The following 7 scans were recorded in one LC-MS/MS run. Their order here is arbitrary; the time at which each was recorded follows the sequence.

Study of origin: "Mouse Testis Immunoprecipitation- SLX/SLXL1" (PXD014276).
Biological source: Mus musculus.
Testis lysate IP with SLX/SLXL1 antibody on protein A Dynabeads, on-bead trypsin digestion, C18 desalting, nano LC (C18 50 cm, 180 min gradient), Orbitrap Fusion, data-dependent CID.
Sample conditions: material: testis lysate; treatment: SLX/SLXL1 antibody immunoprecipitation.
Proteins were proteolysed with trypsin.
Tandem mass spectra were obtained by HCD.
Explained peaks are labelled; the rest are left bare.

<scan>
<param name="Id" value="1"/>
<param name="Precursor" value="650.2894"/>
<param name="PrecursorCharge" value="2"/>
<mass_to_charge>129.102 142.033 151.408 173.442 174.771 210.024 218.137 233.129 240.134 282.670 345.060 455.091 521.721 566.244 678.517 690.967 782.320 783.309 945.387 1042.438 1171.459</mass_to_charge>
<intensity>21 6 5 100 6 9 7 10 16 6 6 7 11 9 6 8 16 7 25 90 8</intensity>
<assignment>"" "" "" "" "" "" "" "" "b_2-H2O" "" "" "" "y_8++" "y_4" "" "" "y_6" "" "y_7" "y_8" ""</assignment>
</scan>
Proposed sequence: KEPYSEEMMR (confidence 0.99)
Eluted at 50.1 min

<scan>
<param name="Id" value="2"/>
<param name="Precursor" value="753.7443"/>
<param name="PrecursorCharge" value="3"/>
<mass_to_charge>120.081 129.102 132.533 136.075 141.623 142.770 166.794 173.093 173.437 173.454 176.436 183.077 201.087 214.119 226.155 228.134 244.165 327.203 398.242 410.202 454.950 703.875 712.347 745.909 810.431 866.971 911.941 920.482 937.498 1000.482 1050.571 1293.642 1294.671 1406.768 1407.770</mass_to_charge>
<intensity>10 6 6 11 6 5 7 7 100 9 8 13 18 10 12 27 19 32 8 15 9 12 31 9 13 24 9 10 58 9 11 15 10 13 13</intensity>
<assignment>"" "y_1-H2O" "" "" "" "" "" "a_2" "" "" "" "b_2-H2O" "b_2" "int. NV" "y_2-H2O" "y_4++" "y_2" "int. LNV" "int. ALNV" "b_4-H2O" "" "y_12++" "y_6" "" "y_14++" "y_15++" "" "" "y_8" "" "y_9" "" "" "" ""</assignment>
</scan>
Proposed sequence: EALNVINVIDQLPKPC(cam)PNPK (confidence 0.99)
Eluted at 130.4 min

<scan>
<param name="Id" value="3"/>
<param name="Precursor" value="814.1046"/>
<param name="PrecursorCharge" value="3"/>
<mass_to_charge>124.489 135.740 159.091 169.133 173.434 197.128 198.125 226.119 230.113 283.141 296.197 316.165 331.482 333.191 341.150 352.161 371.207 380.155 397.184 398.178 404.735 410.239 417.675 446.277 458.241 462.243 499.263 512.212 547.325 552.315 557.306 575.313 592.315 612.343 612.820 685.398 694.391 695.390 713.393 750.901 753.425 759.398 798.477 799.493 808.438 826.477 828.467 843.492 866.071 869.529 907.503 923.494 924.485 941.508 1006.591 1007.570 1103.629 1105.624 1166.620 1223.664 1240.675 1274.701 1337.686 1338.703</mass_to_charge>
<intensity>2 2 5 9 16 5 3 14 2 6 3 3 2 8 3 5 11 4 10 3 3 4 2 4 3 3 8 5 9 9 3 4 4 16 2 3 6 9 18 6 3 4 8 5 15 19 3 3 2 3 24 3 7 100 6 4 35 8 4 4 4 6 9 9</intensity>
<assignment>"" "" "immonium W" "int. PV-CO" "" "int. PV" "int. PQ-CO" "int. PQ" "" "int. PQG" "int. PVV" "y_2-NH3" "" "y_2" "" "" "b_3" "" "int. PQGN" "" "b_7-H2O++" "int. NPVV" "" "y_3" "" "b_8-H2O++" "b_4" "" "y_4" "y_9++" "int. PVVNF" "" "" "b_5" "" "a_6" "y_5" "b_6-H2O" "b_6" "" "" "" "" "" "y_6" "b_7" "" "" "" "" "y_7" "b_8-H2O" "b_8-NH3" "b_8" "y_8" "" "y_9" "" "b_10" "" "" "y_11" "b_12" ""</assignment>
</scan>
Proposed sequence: RVDQLTIDPQGNPVVNFTLWK (confidence 0.99)
Eluted at 134.5 min

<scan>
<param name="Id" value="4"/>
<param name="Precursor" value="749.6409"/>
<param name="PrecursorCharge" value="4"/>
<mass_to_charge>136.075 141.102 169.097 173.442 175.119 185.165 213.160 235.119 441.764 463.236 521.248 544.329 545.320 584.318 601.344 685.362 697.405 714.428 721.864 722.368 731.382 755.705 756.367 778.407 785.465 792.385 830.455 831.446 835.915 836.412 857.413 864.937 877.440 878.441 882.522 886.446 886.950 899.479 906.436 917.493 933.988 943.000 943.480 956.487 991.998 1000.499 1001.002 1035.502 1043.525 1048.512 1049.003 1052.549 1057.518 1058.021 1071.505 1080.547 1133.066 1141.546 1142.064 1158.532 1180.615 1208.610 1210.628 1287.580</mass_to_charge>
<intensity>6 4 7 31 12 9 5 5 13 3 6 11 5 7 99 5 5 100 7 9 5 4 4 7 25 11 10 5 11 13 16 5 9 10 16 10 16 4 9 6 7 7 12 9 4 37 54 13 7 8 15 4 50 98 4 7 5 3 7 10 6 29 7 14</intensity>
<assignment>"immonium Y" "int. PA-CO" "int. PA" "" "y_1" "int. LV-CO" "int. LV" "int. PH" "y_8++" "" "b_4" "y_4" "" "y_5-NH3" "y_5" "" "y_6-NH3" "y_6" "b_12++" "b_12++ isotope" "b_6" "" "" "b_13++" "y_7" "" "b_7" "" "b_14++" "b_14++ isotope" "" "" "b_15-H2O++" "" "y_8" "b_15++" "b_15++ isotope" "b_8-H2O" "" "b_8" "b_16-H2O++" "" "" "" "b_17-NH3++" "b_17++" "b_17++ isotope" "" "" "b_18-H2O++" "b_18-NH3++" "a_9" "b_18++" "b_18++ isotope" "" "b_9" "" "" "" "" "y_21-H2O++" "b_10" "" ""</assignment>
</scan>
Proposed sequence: SNYRPLVSYQPHLDTLDNPAIGQQIR (confidence 0.99)
Eluted at 103.4 min

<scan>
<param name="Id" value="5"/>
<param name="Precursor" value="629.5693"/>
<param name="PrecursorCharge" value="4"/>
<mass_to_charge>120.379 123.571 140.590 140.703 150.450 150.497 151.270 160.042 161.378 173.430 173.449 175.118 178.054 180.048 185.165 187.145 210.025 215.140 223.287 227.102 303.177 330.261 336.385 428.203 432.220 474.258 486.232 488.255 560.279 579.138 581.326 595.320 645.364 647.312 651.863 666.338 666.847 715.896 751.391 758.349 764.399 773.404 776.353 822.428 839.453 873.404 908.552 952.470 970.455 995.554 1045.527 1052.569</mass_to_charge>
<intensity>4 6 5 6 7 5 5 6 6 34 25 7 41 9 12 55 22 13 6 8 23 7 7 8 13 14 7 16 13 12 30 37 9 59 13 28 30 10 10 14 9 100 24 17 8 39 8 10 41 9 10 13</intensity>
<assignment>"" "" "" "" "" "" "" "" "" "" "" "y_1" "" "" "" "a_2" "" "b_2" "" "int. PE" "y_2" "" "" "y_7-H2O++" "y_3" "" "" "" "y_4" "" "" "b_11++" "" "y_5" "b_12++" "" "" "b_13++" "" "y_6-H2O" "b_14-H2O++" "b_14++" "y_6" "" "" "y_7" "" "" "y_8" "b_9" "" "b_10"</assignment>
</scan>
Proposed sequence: TILRPEVGEGHIQDPPESQEQR (confidence 0.99)
Eluted at 63.5 min

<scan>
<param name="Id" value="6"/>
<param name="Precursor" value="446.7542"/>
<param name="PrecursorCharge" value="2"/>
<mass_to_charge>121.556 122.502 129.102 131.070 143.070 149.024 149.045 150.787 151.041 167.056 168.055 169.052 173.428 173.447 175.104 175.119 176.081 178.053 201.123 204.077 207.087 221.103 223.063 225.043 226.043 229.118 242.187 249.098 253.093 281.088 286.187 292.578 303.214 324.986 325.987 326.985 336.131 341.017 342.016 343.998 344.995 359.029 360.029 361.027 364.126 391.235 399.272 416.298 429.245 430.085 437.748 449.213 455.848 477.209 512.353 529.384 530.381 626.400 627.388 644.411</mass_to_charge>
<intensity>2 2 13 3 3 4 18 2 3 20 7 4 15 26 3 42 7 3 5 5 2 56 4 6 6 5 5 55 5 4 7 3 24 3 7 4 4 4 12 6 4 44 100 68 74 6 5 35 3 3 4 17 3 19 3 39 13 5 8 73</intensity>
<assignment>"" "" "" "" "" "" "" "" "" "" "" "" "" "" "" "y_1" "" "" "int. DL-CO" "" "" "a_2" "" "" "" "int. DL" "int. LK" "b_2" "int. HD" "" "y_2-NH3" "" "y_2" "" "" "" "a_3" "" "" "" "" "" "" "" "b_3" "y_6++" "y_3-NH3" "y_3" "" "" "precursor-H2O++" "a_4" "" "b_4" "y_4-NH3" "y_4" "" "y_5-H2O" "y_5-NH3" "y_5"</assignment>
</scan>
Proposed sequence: (pyro)-QHDLLKR (confidence 0.99)
Eluted at 41.6 min

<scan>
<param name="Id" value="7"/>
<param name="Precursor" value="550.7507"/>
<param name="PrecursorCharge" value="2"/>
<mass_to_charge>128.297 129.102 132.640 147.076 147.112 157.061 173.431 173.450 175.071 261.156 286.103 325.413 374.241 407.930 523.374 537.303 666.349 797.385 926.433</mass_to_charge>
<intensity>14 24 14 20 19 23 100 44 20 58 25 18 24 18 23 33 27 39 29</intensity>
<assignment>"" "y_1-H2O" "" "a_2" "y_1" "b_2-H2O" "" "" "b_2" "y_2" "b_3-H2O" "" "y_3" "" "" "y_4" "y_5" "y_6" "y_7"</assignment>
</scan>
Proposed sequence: SSEMEYINK (confidence 0.99)
Eluted at 55.6 min